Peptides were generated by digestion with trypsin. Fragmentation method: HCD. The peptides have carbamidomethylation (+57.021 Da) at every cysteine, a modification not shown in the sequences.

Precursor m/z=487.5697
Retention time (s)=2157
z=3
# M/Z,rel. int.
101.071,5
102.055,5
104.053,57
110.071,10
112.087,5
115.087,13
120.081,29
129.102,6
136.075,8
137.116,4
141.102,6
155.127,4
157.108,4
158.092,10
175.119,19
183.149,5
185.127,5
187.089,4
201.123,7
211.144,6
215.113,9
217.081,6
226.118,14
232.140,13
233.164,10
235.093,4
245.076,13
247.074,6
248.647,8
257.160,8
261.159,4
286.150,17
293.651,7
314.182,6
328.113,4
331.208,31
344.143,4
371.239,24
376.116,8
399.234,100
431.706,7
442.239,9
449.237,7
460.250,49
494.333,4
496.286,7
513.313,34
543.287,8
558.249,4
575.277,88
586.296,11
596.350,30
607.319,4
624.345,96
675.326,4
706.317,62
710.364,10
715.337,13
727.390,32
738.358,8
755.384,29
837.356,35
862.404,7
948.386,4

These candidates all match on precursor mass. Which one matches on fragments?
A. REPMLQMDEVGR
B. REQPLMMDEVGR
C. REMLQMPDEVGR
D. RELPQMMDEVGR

Best fit: D
Totals of matched b and y ions: 8 for A, 10 for B, 6 for C and 13 for D.

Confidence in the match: 99%
Fragment matches:
| m/z | ion |
|---|---|
| 101.071 | imm(Q) |
| 102.055 | imm(E) |
| 104.053 | imm(M) |
| 112.087 | imm(R-17) |
| 157.108 | y1-18 |
| 158.092 | y1-17 |
| 175.119 | y1 |
| 183.149 | LP-28 internal |
| 211.144 | LP internal |
| 215.113 | y2-17 |
| 217.081 | DE-28 internal |
| 226.118 | PQ internal |
| 232.140 | y2 |
| 245.076 | DE internal |
| 247.074 | MD internal |
| 248.647 | b4^2+ |
| 286.150 | b2 |
| 314.182 | y3-17 |
| 331.208 | y3 |
| 344.143 | DEV internal |
| 371.239 | a3 |
| 376.116 | MDE internal |
| 399.234 | b3 |
| 442.239 | y4-18 |
| 460.250 | y4 |
| 496.286 | b4 |
| 558.249 | y5-17 |
| 575.277 | y5 |
| 596.350 | a5 |
| 607.319 | b5-17 |
| 624.345 | b5 |
| 706.317 | y6 |
| 727.390 | a6 |
| 738.358 | b6-17 |
| 755.384 | b6 |
| 837.356 | y7 |
| 948.386 | y8-17 |